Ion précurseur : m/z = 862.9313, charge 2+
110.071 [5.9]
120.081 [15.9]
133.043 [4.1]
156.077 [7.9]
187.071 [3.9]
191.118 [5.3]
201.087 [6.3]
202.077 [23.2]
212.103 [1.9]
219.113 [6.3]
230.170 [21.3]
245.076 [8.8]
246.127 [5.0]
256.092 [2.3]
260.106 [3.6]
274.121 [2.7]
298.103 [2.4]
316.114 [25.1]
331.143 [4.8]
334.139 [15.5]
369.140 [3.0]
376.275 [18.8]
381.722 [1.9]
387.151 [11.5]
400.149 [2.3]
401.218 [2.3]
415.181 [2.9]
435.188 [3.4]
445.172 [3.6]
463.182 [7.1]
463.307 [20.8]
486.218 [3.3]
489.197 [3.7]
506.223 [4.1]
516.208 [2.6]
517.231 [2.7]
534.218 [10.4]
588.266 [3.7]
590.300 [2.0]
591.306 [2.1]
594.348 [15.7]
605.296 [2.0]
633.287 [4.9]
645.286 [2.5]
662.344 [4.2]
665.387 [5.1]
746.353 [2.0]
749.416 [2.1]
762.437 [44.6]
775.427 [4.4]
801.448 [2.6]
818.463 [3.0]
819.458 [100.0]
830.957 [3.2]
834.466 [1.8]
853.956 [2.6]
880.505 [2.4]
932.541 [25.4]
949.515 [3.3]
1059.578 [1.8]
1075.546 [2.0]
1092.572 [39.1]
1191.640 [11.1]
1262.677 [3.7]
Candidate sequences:
* FADEAVC(cam)IGPAMSK(tmt), almost certain
Modified residues: carbamidomethylation on C7 and a TMT 6/10/11-plex tag on K14; Calculated monoisotopic mass: 1723.8476 Da; Share of listed intensity explained: 82%; Backbone bonds with an ion: 12 of 13
Labelled peaks: imm. F = 120.081, imm. C(cam) = 133.043, internal-AD = 187.071, a2 = 191.118, internal-EA = 201.087, b2 = 219.113, intact tag = 230.170, internal-DE = 245.076, internal-C(cam)I-CO = 246.127, internal-VC(cam) = 260.106, internal-C(cam)I = 274.121, internal-ADE-H2O = 298.103, internal-ADE = 316.114, internal-AVC(cam) = 331.143, b3 = 334.139, y1 = 376.275, internal-ADEA = 387.151, internal-DEAV = 415.181, a4 = 435.188, b4-H2O = 445.172, b4 = 463.182, y2 = 463.307, a5 = 506.223, b5-H2O = 516.208, b5 = 534.218, y3 = 594.348, a6 = 605.296, b6 = 633.287, y4 = 665.387, y5 = 762.437, y6-H2O = 801.448, y6 = 819.458, y7 = 932.541, y8-NH3 = 1075.546, y8 = 1092.572, y9 = 1191.640, y10 = 1262.677

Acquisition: In terms of species, the sample is from Chryseobacterium sp. P567. Sample conditions: strain: WX1; material: cells; time: 24 h; medium: doxycycline degradation medium. Cleaved with trypsin. Instrument and fragmentation method: Orbitrap Exploris 480, HCD.